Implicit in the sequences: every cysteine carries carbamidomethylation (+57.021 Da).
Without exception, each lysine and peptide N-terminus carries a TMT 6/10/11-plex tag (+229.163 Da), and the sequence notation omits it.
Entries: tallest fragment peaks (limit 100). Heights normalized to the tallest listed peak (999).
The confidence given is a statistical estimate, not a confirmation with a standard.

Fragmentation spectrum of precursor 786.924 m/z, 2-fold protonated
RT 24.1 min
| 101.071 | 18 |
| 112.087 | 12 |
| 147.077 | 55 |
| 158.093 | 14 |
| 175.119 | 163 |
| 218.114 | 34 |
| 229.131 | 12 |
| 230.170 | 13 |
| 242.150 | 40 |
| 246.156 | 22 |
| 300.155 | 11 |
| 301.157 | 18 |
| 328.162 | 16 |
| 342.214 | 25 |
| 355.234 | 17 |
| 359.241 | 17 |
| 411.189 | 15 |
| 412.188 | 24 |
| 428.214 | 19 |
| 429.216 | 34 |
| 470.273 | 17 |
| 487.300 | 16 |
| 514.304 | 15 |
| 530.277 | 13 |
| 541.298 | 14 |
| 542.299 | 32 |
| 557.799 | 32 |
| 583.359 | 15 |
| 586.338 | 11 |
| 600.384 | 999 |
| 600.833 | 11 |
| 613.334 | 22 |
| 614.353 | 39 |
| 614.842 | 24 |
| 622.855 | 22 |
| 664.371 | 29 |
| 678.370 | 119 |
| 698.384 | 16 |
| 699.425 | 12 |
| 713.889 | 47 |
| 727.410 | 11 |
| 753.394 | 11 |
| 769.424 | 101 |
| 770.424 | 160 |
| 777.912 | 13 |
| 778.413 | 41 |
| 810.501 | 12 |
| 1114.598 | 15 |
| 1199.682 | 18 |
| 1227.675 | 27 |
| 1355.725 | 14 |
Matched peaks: {"immonium Q": 101.071, "immonium R-NH3": 112.087, "y1": 147.077, "y2": 218.114, "whole tag": 230.170, "y3-H2O": 328.162, "b8++": 557.799, "b10++": 678.370, "b11++": 713.889, "prec-H2O++": 777.912, "prec-NH3++": 778.413, "b5": 810.501, "b8": 1114.598, "a9": 1199.682, "b9": 1227.675, "b10": 1355.725}
Best hit: RVEPVCSGLQAQ
ID confidence: 0.70
Runners-up: none found
Precursor neutral mass: 1571.833 Da

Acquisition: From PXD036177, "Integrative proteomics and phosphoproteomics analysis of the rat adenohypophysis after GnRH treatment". Species of origin: Rattus norvegicus. Conditions of this sample: material: adenohypophysis; multiplexed conditions: negative control and GnRH (gonadorelin) treated. Enzymatic digestion was performed using trypsin. Fragmentation: HCD; instrument: Q Exactive HF.